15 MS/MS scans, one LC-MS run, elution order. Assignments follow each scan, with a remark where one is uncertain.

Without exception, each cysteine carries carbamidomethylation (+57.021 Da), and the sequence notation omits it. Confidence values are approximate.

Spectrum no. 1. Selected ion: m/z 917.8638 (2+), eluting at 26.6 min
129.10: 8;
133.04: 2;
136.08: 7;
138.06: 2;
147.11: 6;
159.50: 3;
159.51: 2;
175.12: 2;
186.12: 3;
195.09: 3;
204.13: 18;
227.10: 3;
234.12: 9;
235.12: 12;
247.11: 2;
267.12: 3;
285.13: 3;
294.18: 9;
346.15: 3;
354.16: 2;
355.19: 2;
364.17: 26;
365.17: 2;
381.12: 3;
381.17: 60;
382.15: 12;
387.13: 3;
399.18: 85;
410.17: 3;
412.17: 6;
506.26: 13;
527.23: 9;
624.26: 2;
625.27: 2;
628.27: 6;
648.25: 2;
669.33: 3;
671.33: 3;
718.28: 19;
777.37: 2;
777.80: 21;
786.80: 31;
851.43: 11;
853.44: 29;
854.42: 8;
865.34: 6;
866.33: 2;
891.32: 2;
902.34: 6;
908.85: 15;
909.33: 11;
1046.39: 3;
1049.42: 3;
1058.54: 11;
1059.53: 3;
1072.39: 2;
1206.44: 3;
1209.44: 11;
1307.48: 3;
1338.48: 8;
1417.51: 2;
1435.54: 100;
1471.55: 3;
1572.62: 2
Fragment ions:
y1-H2O	129.10
imm(C(cam))	133.04
imm(Y)	136.08
y1	147.11
y2-H2O	186.12
y2	204.13
internal-PE	227.10
a2	234.12
internal-HP	235.12
internal-FH	285.13
y3-H2O	346.15
y3	364.17
b3-H2O	381.17
b3-NH3	382.15
internal-PEC	387.13
b3	399.18
y4	527.23
b5	625.27
y5	628.27
y11++	718.28
y12-H2O++	777.80
y12++	786.80
y7	902.34
parent-NH3++	908.85
b8	1046.39
y8	1049.42
b9	1206.44
y9	1209.44
b10	1307.48
y10	1338.48
y11-H2O	1417.51
y11	1435.54
y12	1572.62
Best hit: NFHPECFNCTYCGK isolated at M+1 (prob. 99%)
Elemental formula: C78H108N22O24S3
Matched intensity: 76%
Source protein: PDZ and LIM domain protein Zasp (PSYICH_LOCUS8488, A0A9P0CZ39)
Observed mass: 1833.713 Da (M+1 peak)

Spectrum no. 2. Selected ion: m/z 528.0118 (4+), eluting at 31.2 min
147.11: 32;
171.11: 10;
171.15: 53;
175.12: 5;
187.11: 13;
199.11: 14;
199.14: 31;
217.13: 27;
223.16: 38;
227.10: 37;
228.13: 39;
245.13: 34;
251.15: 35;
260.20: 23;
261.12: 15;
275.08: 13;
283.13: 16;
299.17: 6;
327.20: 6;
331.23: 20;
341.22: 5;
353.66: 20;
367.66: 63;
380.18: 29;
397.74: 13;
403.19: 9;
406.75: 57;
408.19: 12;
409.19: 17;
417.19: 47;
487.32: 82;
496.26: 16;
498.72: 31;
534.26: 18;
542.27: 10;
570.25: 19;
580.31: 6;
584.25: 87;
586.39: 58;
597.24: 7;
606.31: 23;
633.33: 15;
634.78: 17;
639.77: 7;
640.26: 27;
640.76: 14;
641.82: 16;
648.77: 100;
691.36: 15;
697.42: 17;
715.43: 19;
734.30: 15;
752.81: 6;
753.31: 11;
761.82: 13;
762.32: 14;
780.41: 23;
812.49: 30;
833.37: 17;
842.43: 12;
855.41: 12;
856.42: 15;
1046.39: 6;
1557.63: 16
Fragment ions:
y1	147.11
internal-VA	171.11
internal-EP-CO	199.11
a2	223.16
internal-EP	227.10
internal-GVA	228.13
b2	251.15
y2	260.20
internal-VGVA	327.20
y3	331.23
internal-GVAL	341.22
b6++	367.66
y8-H2O++	397.74
y8++	406.75
b7-H2O++	408.19
b7++	417.19
y5	487.32
b8++	498.72
b10++	584.25
y6	586.39
b5	597.24
b11-H2O++	639.77
b11-NH3++	640.26
b11++	648.77
y7-H2O	697.42
y7	715.43
b6	734.30
b13-H2O++	752.81
b13-NH3++	753.31
b13++	761.82
b13++ isotope	762.32
y8	812.49
b7	833.37
Best hit: HIDCAHVYGNEPEVGVALK isolated at M+1 (prob. 99%)
Elemental formula: C92H142N26O29S
Matched intensity: 65%
Source protein: NADP-dependent oxidoreductase domain-containing protein (PSYICH_LOCUS6027, A0A9P0CJZ4)
Observed mass: 2108.018 Da (M+1 peak)

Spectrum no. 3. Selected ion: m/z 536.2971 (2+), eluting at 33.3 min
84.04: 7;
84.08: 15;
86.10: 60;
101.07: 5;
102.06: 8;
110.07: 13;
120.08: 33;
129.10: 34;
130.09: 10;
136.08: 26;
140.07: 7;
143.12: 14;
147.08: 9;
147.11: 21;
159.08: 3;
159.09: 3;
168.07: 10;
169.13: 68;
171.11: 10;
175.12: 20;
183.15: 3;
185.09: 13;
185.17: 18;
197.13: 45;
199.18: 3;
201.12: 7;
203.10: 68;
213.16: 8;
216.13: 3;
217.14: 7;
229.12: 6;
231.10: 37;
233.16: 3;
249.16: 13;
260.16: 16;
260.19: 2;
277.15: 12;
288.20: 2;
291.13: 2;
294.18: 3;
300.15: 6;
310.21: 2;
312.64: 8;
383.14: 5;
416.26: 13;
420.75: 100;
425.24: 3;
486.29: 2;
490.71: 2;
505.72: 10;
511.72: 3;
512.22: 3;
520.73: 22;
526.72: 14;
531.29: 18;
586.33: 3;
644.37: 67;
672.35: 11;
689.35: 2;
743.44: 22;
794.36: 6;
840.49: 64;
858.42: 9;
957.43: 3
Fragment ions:
imm(E-H2O)	84.04
imm(L/I)	86.10
imm(Q)	101.07
imm(E)	102.06
internal-PV-CO	169.13
y1	175.12
internal-VL-CO	185.17
internal-PV	197.13
internal-LD-CO	201.12
a2	203.10
internal-VL	213.16
internal-LD	229.12
b2	231.10
y2	288.20
a3	300.15
internal-PVL	310.21
y3	416.26
y7++	420.75
internal-PVLD	425.24
y4	531.29
y5	644.37
y6	743.44
y7	840.49
Best hit: TEPVLDQLR isolated at M+1 (prob. 99%)
Elemental formula: C46H79N13O16
Matched intensity: 63%
Source protein: Uncharacterized protein (PSYICH_LOCUS1471, A0A9P0G809)
Observed mass: 1070.580 Da (M+1 peak)

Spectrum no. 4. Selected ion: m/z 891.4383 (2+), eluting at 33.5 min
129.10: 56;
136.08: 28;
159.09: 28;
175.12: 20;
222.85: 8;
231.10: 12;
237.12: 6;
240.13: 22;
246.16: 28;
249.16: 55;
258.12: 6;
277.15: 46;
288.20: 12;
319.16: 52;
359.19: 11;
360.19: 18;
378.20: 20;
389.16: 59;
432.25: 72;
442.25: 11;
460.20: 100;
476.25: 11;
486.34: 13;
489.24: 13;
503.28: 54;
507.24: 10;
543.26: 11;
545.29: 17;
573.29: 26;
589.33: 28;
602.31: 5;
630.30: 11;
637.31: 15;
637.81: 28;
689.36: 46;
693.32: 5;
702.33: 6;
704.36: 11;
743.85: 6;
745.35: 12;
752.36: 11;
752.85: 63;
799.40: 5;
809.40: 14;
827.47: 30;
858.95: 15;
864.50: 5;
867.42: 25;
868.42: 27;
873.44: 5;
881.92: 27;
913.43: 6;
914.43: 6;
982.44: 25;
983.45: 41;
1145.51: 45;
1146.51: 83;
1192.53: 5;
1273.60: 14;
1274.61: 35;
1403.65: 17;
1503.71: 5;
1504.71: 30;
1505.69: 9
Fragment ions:
imm(Y)	136.08
y1	175.12
y2	246.16
a2	249.16
b2	277.15
internal-TEK	359.19
b3-H2O	360.19
b3	378.20
y4	476.25
b4-H2O	489.24
b4	507.24
y5	589.33
y10++	637.31
y10++ isotope	637.81
y11-NH3++	693.32
y6	704.36
y12-NH3++	743.85
y12++	752.36
y7	867.42
y7 isotope	868.42
parent-NH3++	881.92
b7	913.43
b7 isotope	914.43
y8	982.44
y8 isotope	983.45
y9	1145.51
y9 isotope	1146.51
y10	1273.60
y10 isotope	1274.61
y12	1503.71
y12 isotope	1504.71
Best hit: YLTEKYDYDITEAR isolated at M+2 (prob. 90%)
Elemental formula: C80H118N18O28
Matched intensity: 47%
Source protein: Tr-type G domain-containing protein (PSYICH_LOCUS7220, A0A9P0CXX5)
Observed mass: 1780.862 Da (M+2 peak)

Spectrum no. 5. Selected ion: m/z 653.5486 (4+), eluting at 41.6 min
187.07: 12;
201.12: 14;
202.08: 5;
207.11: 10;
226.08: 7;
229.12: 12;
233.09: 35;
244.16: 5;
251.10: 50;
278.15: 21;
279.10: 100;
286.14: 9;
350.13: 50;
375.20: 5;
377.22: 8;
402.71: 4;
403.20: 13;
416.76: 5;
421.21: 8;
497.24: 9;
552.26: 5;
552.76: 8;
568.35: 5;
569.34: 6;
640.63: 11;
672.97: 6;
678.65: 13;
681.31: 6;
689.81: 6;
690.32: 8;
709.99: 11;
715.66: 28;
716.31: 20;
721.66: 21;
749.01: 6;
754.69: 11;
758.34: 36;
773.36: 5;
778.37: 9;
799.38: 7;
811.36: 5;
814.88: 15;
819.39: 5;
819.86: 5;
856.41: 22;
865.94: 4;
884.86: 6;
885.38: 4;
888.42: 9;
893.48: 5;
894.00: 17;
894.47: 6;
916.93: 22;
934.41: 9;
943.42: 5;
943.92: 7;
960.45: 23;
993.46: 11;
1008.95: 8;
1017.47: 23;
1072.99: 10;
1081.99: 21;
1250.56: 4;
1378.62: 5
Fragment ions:
internal-DA	187.07
internal-VE-CO	201.12
internal-NS	202.08
internal-VE	229.12
a2	251.10
y2	278.15
b2	279.10
internal-DAV	286.14
b3	350.13
y3	377.22
y9++	497.24
y10-H2O++	552.26
y10-NH3++	552.76
y17+++	640.63
b18+++	672.97
y18+++	678.65
b12++	681.31
y12++	689.81
y12++ isotope	690.32
y19+++	721.66
y20+++	754.69
y13++	758.34
y21+++	778.37
y7	799.38
y14++	814.88
y8	856.41
y15++	888.42
y16++	916.93
y17++	960.45
y9	993.46
b18++	1008.95
y18++	1017.47
y19-H2O++	1072.99
y19++	1081.99
y11	1250.56
y12	1378.62
Best hit: YDAVENSGFIHQEQHGGFSMVMK (prob. 75%)
Observed mass: 2610.165 Da

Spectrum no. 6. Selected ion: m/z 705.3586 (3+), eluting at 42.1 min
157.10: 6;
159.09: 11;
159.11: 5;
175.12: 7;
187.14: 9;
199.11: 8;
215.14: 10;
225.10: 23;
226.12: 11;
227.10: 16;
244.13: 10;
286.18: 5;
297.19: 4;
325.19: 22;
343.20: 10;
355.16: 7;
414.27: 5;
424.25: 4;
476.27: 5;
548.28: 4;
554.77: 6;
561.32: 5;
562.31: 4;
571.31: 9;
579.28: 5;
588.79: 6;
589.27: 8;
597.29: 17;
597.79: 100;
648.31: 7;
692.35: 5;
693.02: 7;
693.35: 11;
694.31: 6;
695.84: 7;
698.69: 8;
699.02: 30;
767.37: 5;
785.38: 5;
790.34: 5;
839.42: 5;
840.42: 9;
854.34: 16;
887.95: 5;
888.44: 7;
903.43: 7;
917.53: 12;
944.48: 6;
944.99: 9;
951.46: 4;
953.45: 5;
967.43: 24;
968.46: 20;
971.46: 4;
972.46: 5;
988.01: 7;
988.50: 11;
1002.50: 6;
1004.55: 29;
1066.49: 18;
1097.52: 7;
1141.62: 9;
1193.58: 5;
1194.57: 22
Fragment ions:
imm(W)	159.09
y1	175.12
b2	225.10
b10++	554.77
y4	561.32
y10-H2O++	562.31
y10++	571.31
b11-H2O++	589.27
parent-H2O+++	698.69
parent-NH3+++	699.02
b8-H2O	767.37
b8	785.38
y16++	887.95
y16++ isotope	888.44
y8	917.53
y17++	944.48
y17++ isotope	944.99
b9-H2O	953.45
b9	971.46
b9 isotope	972.46
y18++	988.01
y18++ isotope	988.50
y9	1004.55
y10	1141.62
Best hit: HSLTSGTTWHSGSLVWSLR isolated at M+2 (prob. 99%)
Elemental formula: C94H142N28O28
Matched intensity: 33%
Source protein: Sarcosine dehydrogenase (PSYICH_LOCUS4877, A0A9P0GBV2)
Observed mass: 2113.054 Da (M+2 peak)

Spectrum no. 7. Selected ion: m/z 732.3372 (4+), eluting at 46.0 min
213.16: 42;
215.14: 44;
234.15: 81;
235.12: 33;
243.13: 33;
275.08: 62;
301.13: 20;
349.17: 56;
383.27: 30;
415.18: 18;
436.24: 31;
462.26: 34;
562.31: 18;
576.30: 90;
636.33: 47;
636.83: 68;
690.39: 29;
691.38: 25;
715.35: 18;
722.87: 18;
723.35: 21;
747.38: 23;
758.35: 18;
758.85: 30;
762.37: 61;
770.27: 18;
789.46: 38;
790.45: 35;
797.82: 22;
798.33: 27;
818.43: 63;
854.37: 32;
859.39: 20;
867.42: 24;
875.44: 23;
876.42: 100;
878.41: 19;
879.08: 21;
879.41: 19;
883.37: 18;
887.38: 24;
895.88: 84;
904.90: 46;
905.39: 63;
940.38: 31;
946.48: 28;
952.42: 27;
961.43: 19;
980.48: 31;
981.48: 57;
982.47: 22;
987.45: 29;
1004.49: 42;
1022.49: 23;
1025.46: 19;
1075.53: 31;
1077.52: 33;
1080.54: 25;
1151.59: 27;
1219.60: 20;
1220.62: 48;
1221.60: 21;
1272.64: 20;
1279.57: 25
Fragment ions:
internal-LT	215.14
y2	234.15
internal-PH	235.12
b2	275.08
internal-NW	301.13
y3	349.17
internal-NWN	415.18
y4	462.26
y5	576.30
y12-NH3++	715.35
y6	762.37
b6	770.27
b14++	797.82
b15++	854.37
y7-NH3	859.39
y7	876.42
b7	883.37
b16-H2O++	895.88
b16++	904.90
b8	940.38
b17-H2O++	952.42
b17++	961.43
y8-NH3	987.45
y8	1004.49
b18++	1025.46
Best hit: NCPHTCIGISDSHDLTLQNWNIDSK isolated at M+1 (prob. 99%)
Elemental formula: C122H189N37O43S2
Matched intensity: 46%
Observed mass: 2925.320 Da (M+1 peak)

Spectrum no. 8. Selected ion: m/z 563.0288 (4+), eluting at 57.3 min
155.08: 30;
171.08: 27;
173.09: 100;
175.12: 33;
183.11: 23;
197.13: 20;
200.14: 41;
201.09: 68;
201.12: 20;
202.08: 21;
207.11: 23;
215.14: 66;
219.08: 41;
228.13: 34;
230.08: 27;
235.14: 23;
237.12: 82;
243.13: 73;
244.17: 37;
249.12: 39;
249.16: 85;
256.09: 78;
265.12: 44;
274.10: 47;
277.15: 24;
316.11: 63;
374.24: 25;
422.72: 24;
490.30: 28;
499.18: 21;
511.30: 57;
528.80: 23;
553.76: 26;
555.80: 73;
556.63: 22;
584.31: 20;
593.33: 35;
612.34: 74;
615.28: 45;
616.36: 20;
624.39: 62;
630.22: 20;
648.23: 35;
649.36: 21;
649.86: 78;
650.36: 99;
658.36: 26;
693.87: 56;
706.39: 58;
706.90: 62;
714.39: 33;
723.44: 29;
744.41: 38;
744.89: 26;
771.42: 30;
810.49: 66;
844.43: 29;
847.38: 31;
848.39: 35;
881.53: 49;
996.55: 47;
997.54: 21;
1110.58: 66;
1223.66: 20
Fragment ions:
a2	173.09
b2	201.09
internal-DAS-H2O	256.09
internal-DAS	274.10
b3	316.11
y3	374.24
y4	511.30
y10++	555.80
y11++	612.34
y5	624.39
b6-H2O	630.22
b6	648.23
y12++	693.87
y6	723.44
y13++	744.41
y7	810.49
y8	881.53
y9	996.55
y10	1110.58
y11	1223.66
Best hit: AEDMSNLTYLNDASVLHNLK isolated at M+1 (prob. 99%)
Elemental formula: C96H154N26O34S
Matched intensity: 40%
Source protein: Myosin heavy chain, muscle (PSYICH_LOCUS1747, A0A9P0CBR1)
Observed mass: 2248.086 Da (M+1 peak)

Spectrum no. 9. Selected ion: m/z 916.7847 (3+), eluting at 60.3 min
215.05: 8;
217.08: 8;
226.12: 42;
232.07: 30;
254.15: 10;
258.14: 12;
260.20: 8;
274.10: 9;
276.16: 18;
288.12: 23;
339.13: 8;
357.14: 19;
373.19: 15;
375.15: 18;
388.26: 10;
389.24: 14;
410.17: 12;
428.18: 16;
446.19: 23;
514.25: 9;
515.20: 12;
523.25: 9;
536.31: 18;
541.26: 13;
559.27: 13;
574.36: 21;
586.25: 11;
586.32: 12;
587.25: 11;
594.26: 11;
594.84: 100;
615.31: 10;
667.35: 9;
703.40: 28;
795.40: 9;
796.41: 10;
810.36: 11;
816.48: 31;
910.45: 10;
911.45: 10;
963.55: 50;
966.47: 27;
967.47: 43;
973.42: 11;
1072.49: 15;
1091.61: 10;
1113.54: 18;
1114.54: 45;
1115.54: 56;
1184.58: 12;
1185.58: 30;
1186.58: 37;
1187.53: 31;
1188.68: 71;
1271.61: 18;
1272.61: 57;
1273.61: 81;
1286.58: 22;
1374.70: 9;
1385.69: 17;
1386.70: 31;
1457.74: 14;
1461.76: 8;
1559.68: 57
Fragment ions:
b2	232.07
y2	260.20
internal-PQF	373.19
y3	388.26
y5	574.36
y10-NH3++	586.32
b11++	594.26
y10++	594.84
internal-PQFLE	615.31
y6	703.40
b8	810.36
y7	816.48
parent-H2O+++	910.45
y8	963.55
b9	973.42
b10	1072.49
y9	1091.61
b12	1286.58
y13	1461.76
b15	1559.68
Best hit: ACIEAGAHYVDVSGEPQFLESVQLK isolated at M+1 (prob. 99%)
Elemental formula: C121H187N31O40S
Matched intensity: 33%
Source protein: Saccharopine dehydrogenase NADP binding domain-containing protein (PSYICH_LOCUS12956, A0A9P0D3T0)
Observed mass: 2747.332 Da (M+1 peak)

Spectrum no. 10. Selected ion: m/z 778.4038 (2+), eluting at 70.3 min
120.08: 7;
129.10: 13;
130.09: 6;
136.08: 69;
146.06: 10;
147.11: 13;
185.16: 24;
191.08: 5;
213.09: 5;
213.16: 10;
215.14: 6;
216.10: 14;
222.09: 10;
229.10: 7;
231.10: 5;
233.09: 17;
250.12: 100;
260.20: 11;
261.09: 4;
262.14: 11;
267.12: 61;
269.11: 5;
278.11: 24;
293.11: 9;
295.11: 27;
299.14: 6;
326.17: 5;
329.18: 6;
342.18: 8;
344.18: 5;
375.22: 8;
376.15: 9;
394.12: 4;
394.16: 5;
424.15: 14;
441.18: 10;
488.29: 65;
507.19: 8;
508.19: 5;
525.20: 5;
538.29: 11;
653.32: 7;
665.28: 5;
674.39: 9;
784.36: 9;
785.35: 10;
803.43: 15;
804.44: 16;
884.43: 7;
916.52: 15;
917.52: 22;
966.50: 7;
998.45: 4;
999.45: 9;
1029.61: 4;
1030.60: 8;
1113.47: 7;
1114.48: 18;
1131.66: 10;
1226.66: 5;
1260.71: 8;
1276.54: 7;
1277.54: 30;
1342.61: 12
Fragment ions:
y1-H2O	129.10
y1-NH3	130.09
imm(Y)	136.08
y1	147.11
y2	260.20
a2	267.12
b2	295.11
internal-ETL-H2O	326.17
internal-PML	342.18
internal-ETL	344.18
internal-YET-H2O	376.15
internal-YET	394.16
b3	424.15
y4	488.29
b4-H2O	507.19
b4	525.20
y6	674.39
y7	803.43
y7 isotope	804.44
y8	916.52
y8 isotope	917.52
y9	1029.61
Best hit: MYETLIESVPMLK isolated at M+2 (prob. 99%)
Elemental formula: C70H116N14O21S2
Matched intensity: 46%
Source protein: cAMP-dependent protein kinase type II regulatory subunit (PSYICH_LOCUS11074, A0A9P0D4J9)
Observed mass: 1554.793 Da (M+2 peak)

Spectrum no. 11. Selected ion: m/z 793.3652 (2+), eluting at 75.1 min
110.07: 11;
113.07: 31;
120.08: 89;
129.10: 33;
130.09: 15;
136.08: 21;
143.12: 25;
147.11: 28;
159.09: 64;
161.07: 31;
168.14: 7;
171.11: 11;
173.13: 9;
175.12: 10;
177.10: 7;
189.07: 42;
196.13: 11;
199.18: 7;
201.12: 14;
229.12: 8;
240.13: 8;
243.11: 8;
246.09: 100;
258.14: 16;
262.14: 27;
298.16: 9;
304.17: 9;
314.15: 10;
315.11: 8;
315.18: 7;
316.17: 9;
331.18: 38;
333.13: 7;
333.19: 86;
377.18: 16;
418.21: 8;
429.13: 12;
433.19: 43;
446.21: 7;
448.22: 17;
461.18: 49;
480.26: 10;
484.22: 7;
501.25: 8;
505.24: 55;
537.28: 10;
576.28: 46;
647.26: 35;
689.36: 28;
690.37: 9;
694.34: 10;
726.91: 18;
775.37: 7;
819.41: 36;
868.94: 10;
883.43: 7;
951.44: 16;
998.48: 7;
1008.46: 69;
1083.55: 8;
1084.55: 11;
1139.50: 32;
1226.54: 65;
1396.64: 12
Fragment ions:
y1-H2O	129.10
y1-NH3	130.09
internal-GL-CO	143.12
y1	147.11
imm(W)	159.09
a2	161.07
internal-GL	171.11
internal-LS-CO	173.13
b2	189.07
internal-LS	201.12
internal-GLS-H2O	240.13
b3	246.09
internal-GLS	258.14
y2	262.14
internal-MLA	316.17
a5	418.21
internal-GMML	433.19
b5	446.21
y3	448.22
y4	505.24
y5	576.28
y6	689.36
y8	951.44
y9	1008.46
y10	1139.50
y11	1226.54
y13	1396.64
Best hit: GMGLSMGMMLAGWDK isolated at M+1 (prob. 90%)
Elemental formula: C67H109N17O19S4
Matched intensity: 56%
Source protein: Proteasome subunit beta (PSYICH_LOCUS10432, A0A9P0GI51)
Observed mass: 1584.716 Da (M+1 peak)

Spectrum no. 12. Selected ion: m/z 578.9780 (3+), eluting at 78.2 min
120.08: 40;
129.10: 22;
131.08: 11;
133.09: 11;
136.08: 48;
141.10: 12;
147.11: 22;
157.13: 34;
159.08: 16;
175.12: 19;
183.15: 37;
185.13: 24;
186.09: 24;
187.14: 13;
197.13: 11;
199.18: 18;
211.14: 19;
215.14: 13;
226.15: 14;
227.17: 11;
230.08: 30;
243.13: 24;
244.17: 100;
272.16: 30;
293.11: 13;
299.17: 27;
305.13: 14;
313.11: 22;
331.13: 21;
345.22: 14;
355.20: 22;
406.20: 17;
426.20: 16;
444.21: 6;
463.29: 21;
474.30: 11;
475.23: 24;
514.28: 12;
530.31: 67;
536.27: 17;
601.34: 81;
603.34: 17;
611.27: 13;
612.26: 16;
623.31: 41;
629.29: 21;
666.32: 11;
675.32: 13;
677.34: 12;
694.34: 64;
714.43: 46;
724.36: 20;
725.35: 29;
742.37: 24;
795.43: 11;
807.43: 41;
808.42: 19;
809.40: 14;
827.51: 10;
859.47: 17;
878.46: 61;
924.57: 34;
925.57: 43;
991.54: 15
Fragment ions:
y1-H2O	129.10
internal-AS-CO	131.08
imm(Y)	136.08
y1	147.11
internal-IA-CO	157.13
internal-AS	159.08
internal-IA	185.13
internal-GQ	186.09
internal-TL-CO	187.14
internal-TL-H2O	197.13
internal-II-CO	199.18
internal-TL	215.14
y2-H2O	226.15
internal-II	227.17
b2	230.08
y2	244.17
internal-TLG	272.16
internal-YE	293.11
internal-LGQ	299.17
b3-H2O	313.11
b3	331.13
y3-H2O	355.20
b4-H2O	426.20
b4	444.21
y4	536.27
b6-H2O	611.27
b6-NH3	612.26
y5	623.31
b6	629.29
y6	694.34
b7-H2O	724.36
b7-NH3	725.35
b7	742.37
y7	807.43
y8	878.46
y9	991.54
Best hit: DNTLGQIIAIASYEPK isolated at M+2 (prob. 99%)
Elemental formula: C77H125N19O26
Matched intensity: 58%
Source protein: Moesin/ezrin/radixin homolog 1 (PSYICH_LOCUS12471, A0A9P0D1A4)
Observed mass: 1733.912 Da (M+2 peak)

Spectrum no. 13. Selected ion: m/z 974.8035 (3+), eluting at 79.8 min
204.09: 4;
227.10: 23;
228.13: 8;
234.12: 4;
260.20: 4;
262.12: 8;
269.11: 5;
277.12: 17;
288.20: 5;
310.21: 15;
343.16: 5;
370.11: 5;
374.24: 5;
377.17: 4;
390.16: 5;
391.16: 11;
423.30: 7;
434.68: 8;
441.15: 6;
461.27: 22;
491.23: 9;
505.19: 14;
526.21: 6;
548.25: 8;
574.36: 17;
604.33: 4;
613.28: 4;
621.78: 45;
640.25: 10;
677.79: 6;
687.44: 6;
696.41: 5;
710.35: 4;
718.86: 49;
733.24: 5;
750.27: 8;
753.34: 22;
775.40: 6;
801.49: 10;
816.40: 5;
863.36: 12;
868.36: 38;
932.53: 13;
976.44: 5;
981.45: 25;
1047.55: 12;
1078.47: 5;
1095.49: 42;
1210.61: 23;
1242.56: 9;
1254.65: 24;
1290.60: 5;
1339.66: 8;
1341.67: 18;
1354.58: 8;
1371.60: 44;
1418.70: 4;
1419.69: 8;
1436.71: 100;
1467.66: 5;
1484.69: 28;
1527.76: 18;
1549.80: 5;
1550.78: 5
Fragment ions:
internal-PE	227.10
internal-NL	228.13
internal-NF-CO	234.12
y2	260.20
internal-NF	262.12
b2	269.11
internal-FE	277.12
internal-NLD	343.16
y3	374.24
b6++	377.17
internal-NFE	391.16
b7++	434.68
y4	461.27
b8++	491.23
internal-PEYD	505.19
b4	526.21
b9++	548.25
y5	574.36
b10-NH3++	613.28
b10++	621.78
b5	640.25
b11-NH3++	677.79
y6	687.44
y12-NH3++	710.35
y12++	718.86
internal-PEYDMN	750.27
b6	753.34
y13++	775.40
y7	801.49
b7	868.36
y8	932.53
b8	981.45
y9	1047.55
b9-NH3	1078.47
b9	1095.49
y10	1210.61
b10	1242.56
y11	1339.66
b11-NH3	1354.58
b11	1371.60
y12-H2O	1418.70
y12-NH3	1419.69
y12	1436.71
b12-NH3	1467.66
b12	1484.69
y13	1549.80
Best hit: HMEQNLDLNFEIPEYDMNILSNLK isolated at M+2 (prob. 99%)
Elemental formula: C128H198N32O42S2
Matched intensity: 82%
Source protein: NADP-dependent oxidoreductase domain-containing protein (PSYICH_LOCUS9637, A0A9P0CYL7)
Observed mass: 2921.389 Da (M+2 peak)

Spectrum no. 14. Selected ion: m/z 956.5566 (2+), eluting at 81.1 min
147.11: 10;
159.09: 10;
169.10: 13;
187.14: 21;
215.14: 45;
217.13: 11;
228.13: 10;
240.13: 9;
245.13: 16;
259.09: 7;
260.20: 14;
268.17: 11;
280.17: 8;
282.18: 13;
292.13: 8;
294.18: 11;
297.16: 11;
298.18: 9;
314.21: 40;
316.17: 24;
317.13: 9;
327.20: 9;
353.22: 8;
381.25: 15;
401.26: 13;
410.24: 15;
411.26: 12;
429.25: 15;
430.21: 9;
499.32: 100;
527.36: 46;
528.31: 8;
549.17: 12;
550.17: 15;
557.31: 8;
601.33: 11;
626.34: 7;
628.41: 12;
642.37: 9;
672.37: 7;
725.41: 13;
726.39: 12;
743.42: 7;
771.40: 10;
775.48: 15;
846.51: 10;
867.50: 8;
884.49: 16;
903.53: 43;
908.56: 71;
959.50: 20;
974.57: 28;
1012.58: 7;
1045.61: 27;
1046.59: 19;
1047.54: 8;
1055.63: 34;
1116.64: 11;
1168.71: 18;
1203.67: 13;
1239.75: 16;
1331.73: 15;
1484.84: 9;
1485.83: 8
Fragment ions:
y1	147.11
a2	187.14
b2	215.14
internal-PAA	240.13
y2	260.20
internal-AIP	282.18
internal-PQA	297.16
b3	314.21
internal-NMA	317.13
internal-VIN	327.20
internal-AIPA	353.22
internal-PQAI	410.24
y5	499.32
b6	672.37
b7-H2O	725.41
b7-NH3	726.39
b7	743.42
y9	908.56
y10	1055.63
y11	1168.71
y12	1239.75
y14	1484.84
Best hit: TIVINMALFPQAIPAALK isolated at M+1 (prob. 90%)
Elemental formula: C90H151N21O22S
Matched intensity: 45%
Source protein: Ribosome-recycling factor, mitochondrial (PSYICH_LOCUS2944, A0A9P0G7U2)
Observed mass: 1911.099 Da (M+1 peak)

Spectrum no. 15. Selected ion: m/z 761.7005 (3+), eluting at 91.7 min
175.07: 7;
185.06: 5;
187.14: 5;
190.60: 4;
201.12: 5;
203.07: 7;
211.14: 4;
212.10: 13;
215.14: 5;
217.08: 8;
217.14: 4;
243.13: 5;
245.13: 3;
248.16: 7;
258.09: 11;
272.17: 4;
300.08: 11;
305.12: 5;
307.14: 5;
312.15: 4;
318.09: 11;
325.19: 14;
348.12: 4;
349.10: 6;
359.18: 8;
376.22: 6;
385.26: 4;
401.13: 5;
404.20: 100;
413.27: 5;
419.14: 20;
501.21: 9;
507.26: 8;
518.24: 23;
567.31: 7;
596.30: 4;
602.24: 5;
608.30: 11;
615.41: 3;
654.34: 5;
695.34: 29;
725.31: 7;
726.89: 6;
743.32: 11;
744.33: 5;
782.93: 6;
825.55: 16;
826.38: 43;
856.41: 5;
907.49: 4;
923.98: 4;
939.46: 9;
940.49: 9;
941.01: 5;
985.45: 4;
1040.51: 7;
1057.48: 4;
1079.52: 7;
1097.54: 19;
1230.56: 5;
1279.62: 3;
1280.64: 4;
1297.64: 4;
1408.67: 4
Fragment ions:
a2	175.07
b2-H2O	185.06
internal-TI-CO	187.14
internal-SL	201.12
b2	203.07
internal-PN	212.10
internal-TI	215.14
internal-DT	217.08
internal-LE	243.13
y4-H2O++	245.13
y2	248.16
b3-H2O	300.08
b3	318.09
internal-PNI	325.19
y3	376.22
b4-H2O	401.13
b4	419.14
y4	507.26
internal-PNILE	567.31
y5	608.30
y6	695.34
b7-H2O	725.31
b7	743.32
y7	826.38
b8	856.41
y17-NH3++	923.98
y8	939.46
b9	985.45
y9	1040.51
y10-H2O	1079.52
y10	1097.54
y12-H2O	1279.62
y12-NH3	1280.64
y12	1297.64
y13-H2O	1408.67
Best hit: DSDTPNILESLGTIMSTMQTK isolated at M+1 (prob. 99%)
Elemental formula: C94H160N24O37S2
Matched intensity: 54%
Source protein: Uncharacterized protein (PSYICH_LOCUS5921, A0A9P0CRJ8)
Observed mass: 2282.080 Da (M+1 peak)

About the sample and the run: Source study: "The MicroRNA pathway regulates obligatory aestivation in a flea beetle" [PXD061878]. Source species: Psylliodes chrysocephalus. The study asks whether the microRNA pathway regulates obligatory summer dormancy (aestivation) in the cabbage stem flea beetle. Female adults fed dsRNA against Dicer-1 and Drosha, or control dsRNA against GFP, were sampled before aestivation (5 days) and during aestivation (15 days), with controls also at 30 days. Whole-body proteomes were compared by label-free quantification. Experimental condition: material: whole body, adult females (pool of 4). Proteolysis was carried out with trypsin. MS instrument: Q Exactive | fragmentation: HCD.